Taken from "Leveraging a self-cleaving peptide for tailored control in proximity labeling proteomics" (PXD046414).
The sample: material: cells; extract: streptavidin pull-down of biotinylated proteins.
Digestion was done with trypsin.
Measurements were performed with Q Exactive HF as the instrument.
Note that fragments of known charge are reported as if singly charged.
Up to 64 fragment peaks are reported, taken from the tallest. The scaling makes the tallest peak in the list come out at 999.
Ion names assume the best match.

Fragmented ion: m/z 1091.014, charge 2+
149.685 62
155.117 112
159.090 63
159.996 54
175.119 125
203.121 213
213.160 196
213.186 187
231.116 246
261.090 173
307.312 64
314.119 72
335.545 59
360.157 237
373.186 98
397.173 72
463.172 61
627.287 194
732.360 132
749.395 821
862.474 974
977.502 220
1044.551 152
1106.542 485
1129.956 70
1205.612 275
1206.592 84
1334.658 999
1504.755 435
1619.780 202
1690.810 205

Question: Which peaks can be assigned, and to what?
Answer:
ion	m/z
y1	175.119
y6	749.395
y7	862.474
y8	977.502
y9	1106.542
y10	1205.612
y11	1334.658
y13	1504.755
y14	1619.780
y15	1690.810
b2	231.116
b3	360.157
y6-NH3	732.360
a2	203.121
internal ME	261.090
internal PQF	373.186

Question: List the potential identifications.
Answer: VMEMADGIEVEDLPQFTTR
Probability correct: 99%

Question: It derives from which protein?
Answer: CDKN2AIP N-terminal-like protein (CDKN2AIPNL, Q96HQ2), residues 89 to 107.

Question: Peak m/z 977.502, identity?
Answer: Peak at m/z 977.502, assigned y8: the last 8 residues (DLPQFTTR), charge 1+.

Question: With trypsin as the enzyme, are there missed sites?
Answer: No missed cleavages.